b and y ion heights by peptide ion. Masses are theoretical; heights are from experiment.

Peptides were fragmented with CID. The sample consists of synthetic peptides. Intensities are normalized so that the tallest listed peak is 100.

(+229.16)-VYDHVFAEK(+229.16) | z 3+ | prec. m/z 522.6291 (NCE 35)
m/z 362.216: 2 (y4++)
m/z 372.698: 100 (b4++)
m/z 376.276: 13 (y1)
m/z 411.750: 10 (y5++)
m/z 422.232: 77 (b5++)
m/z 480.279: 3 (y6++)
m/z 495.766: 36 (b6++)
m/z 505.318: 21 (y2)
m/z 531.284: 6 (b7++)
m/z 576.355: 36 (y3)
m/z 595.806: 12 (b8++)
m/z 607.329: 17 (b3)
m/z 723.424: 71 (y4)
m/z 744.388: 24 (b4)
m/z 822.492: 4 (y5)
m/z 843.456: 3 (b5)

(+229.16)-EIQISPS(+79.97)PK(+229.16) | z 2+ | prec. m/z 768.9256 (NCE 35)
m/z 359.213: 5 (b1)
m/z 376.276: 10 (y1)
m/z 472.297: 9 (b2)
m/z 473.328: 100 (y2)
m/z 600.355: 8 (b3)
m/z 640.327: 11 (y3)
m/z 713.440: 17 (b4)
m/z 737.380: 21 (y4)
m/z 800.472: 29 (b5)
m/z 824.412: 4 (y5)
m/z 897.524: 3 (b6)
m/z 937.496: 3 (y6)
m/z 1064.523: 5 (b7)
m/z 1065.554: 3 (y7)
m/z 1161.575: 1 (b8)
m/z 1178.638: 2 (y8)

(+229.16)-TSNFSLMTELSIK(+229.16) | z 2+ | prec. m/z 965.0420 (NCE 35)
m/z 331.218: 15 (b1)
m/z 376.276: 92 (y1)
m/z 418.250: 11 (b2)
m/z 460.287: 2 (y6++)
m/z 489.360: 35 (y2)
m/z 525.807: 1 (y7++)
m/z 532.293: 35 (b3)
m/z 576.392: 62 (y3)
m/z 679.361: 52 (b4)
m/z 689.476: 100 (y4)
m/z 699.399: 1 (y10++)
m/z 756.421: 2 (y11++)
m/z 766.393: 63 (b5)
m/z 799.937: 5 (y12++)
m/z 818.518: 40 (y5)
m/z 879.477: 78 (b6)
m/z 919.566: 81 (y6)
m/z 1010.518: 68 (b7)
m/z 1050.607: 78 (y7)
m/z 1111.566: 36 (b8)
m/z 1163.691: 36 (y8)
m/z 1240.608: 79 (b9)
m/z 1250.723: 61 (y9)
m/z 1353.692: 46 (b10)
m/z 1397.791: 26 (y10)
m/z 1440.724: 44 (b11)
m/z 1511.834: 12 (y11)
m/z 1553.808: 28 (b12)
m/z 1598.866: 23 (y12)

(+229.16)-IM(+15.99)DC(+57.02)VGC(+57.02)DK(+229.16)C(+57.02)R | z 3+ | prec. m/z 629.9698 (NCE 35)
m/z 335.150: 2 (y2)
m/z 343.254: 6 (b1)
m/z 346.707: 43 (y3++)
m/z 404.221: 4 (y4++)
m/z 484.236: 2 (y5++)
m/z 490.290: 4 (b2)
m/z 512.747: 4 (y6++)
m/z 562.281: 8 (y7++)
m/z 605.317: 26 (b3)
m/z 642.296: 100 (y8++)
m/z 692.407: 6 (y3)
m/z 699.810: 6 (y9++)
m/z 765.347: 5 (b4)
m/z 773.328: 8 (y10++)
m/z 777.380: 6 (b9++)
m/z 807.434: 2 (y4)
m/z 857.395: 12 (b10++)
m/z 864.416: 4 (b5)
m/z 921.437: 1 (b6)
m/z 1024.487: 2 (y6)
m/z 1196.495: 7 (b8)

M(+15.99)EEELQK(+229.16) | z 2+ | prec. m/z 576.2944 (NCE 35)
m/z 277.085: 15 (b2)
m/z 376.276: 82 (y1)
m/z 406.128: 24 (b3)
m/z 438.255: 4 (y5++)
m/z 502.777: 4 (y6++)
m/z 504.334: 100 (y2)
m/z 535.170: 46 (b4)
m/z 617.418: 45 (y3)
m/z 648.255: 43 (b5)
m/z 746.461: 34 (y4)
m/z 776.313: 34 (b6)
m/z 875.504: 23 (y5)
m/z 1004.546: 1 (y6)

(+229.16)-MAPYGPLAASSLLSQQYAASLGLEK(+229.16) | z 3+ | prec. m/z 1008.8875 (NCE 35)
m/z 361.211: 5 (b1)
m/z 376.276: 19 (y1)
m/z 432.248: 11 (b2)
m/z 473.792: 8 (y7++)
m/z 505.318: 11 (y2)
m/z 618.402: 9 (y3)
m/z 675.424: 41 (y4)
m/z 692.364: 6 (b4)
m/z 718.901: 9 (y11++)
m/z 749.385: 5 (b5)
m/z 762.417: 2 (y12++)
m/z 788.508: 19 (y5)
m/z 818.959: 3 (y13++)
m/z 846.438: 3 (b6)
m/z 875.540: 100 (y6)
m/z 919.017: 6 (y15++)
m/z 946.577: 17 (y7)
m/z 959.522: 9 (b7)
m/z 962.533: 6 (y16++)
m/z 998.052: 3 (y17++)
m/z 1017.614: 9 (y8)
m/z 1030.559: 8 (b8)
m/z 1101.596: 9 (b9)
m/z 1167.149: 19 (y21++)
m/z 1180.677: 8 (y9)
m/z 1188.628: 3 (b10)
m/z 1275.661: 3 (b11)
m/z 1308.736: 2 (y10)
m/z 1388.745: 8 (b12)
m/z 1501.829: 9 (b13)
m/z 1588.861: 2 (b14)
m/z 1716.919: 3 (b15)

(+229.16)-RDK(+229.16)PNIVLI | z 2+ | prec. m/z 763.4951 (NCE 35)
m/z 344.254: 4 (y3)
m/z 386.271: 4 (b1)
m/z 501.298: 35 (b2)
m/z 535.330: 9 (b5++)
m/z 570.863: 1 (y8++)
m/z 591.872: 29 (b6++)
m/z 641.406: 100 (b7++)
m/z 668.434: 3 (y6)
m/z 697.948: 84 (b8++)
m/z 858.556: 4 (b3)
m/z 1025.692: 36 (y7)
m/z 1140.719: 2 (y8)
m/z 1182.736: 2 (b6)
m/z 1281.804: 2 (b7)

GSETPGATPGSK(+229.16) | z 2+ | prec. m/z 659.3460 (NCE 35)
m/z 274.103: 2 (b3)
m/z 375.151: 9 (b4)
m/z 376.276: 8 (y1)
m/z 463.308: 10 (y2)
m/z 472.204: 100 (b5)
m/z 520.329: 1 (y3)
m/z 522.798: 16 (y9++)
m/z 529.225: 2 (b6)
m/z 587.319: 4 (y10++)
m/z 600.262: 14 (b7)
m/z 617.382: 76 (y4)
m/z 701.310: 28 (b8)
m/z 718.430: 27 (y5)
m/z 789.467: 2 (y6)
m/z 798.363: 2 (b9)
m/z 846.488: 9 (y7)
m/z 855.384: 4 (b10)
m/z 942.416: 3 (b11)
m/z 943.541: 30 (y8)
m/z 1044.589: 2 (y9)

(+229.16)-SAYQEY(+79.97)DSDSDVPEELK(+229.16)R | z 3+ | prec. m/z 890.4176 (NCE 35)
m/z 317.202: 1 (b1)
m/z 323.234: 2 (y3++)
m/z 388.239: 13 (b2)
m/z 452.277: 1 (y5++)
m/z 500.803: 28 (y6++)
m/z 532.377: 2 (y2)
m/z 550.337: 100 (y7++)
m/z 551.303: 11 (b3)
m/z 607.851: 3 (y8++)
m/z 645.461: 2 (y3)
m/z 651.367: 33 (y9++)
m/z 679.361: 7 (b4)
m/z 708.880: 2 (y10++)
m/z 752.396: 22 (y11++)
m/z 774.503: 2 (y4)
m/z 808.404: 7 (b5)
m/z 809.910: 4 (y12++)
m/z 931.425: 4 (y13++)
m/z 1000.599: 15 (y6)
m/z 1051.433: 8 (b6)
m/z 1099.667: 3 (y7)
m/z 1141.507: 3 (y16++)
m/z 1166.460: 16 (b7)
m/z 1177.025: 4 (y17++)
m/z 1248.067: 10 (b17++)
m/z 1253.492: 1 (b8)
m/z 1301.726: 3 (y9)
m/z 1368.519: 15 (b9)
m/z 1503.785: 1 (y11)
m/z 1570.578: 16 (b11)
m/z 1669.647: 5 (b12)

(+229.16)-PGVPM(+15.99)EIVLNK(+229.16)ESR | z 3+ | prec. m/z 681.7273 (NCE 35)
m/z 262.151: 33 (y2)
m/z 374.729: 3 (y4++)
m/z 384.244: 12 (b2)
m/z 391.194: 3 (y3)
m/z 483.313: 61 (b3)
m/z 488.293: 15 (y6++)
m/z 537.827: 9 (y7++)
m/z 580.366: 9 (b4)
m/z 594.369: 55 (y8++)
m/z 727.401: 9 (b5)
m/z 732.408: 9 (y10++)
m/z 748.451: 100 (y4)
m/z 780.935: 33 (y11++)
m/z 826.994: 18 (b11++)
m/z 830.469: 6 (y12++)
m/z 856.444: 30 (b6)
m/z 858.979: 79 (y13++)
m/z 862.494: 18 (y5)
m/z 891.515: 61 (b12++)
m/z 935.031: 67 (b13++)
m/z 969.528: 6 (b7)
m/z 975.578: 12 (y6)
m/z 1068.596: 3 (b8)
m/z 1074.647: 9 (y7)
m/z 1187.731: 9 (y8)